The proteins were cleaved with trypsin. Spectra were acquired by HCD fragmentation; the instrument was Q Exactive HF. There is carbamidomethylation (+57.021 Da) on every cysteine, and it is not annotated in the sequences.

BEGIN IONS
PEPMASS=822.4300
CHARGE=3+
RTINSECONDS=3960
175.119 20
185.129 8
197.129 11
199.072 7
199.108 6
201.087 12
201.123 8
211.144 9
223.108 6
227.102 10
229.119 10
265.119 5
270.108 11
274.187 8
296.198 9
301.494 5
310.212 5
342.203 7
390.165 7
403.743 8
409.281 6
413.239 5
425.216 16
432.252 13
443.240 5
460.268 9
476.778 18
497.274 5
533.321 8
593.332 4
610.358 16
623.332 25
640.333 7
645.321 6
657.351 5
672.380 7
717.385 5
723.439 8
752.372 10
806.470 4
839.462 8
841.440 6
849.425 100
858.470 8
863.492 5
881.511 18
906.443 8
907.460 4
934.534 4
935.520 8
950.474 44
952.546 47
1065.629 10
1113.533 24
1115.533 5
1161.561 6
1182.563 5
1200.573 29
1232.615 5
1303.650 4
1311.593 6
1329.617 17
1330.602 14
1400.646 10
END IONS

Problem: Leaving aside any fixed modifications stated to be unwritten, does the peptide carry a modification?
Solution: None to report.

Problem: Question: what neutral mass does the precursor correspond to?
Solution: Neutral mass = 3 × (m/z − 1.00728) = 2464.268 Da.

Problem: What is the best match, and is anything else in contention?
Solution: {"IPVVSNLTGALAESYTPEYWVR": "very high, 99%"}

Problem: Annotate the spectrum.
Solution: y1 = 175.119; y2 = 274.187; y3 = 460.268; y4 = 623.332; y5 = 752.372; y6 = 849.425; y6^2+ = 425.216; y7 = 950.474; y8 = 1113.533; y9 = 1200.573; y10 = 1329.617; y11 = 1400.646; b2 = 211.144; b3 = 310.212; b4 = 409.281; b6 = 610.358; b7 = 723.439; b9 = 881.511; b10 = 952.546; b11 = 1065.629; y3-NH3 = 443.240; y9-H2O = 1182.563; y10-H2O = 1311.593; b6-NH3 = 593.332; b8-H2O = 806.470; b9-H2O = 863.492; b10-H2O = 934.534; b10-NH3 = 935.520; int. AL = 185.129; int. PV = 197.129; int. TP = 199.108; int. AE = 201.087; int. PE = 227.102; int. YT = 265.119; int. PVV = 296.198; int. PEY = 390.165; int. PVVSN = 497.274

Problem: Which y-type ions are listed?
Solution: y1, y2, y3, y4, y5, y6, y7, y8, y9, y10 and y11.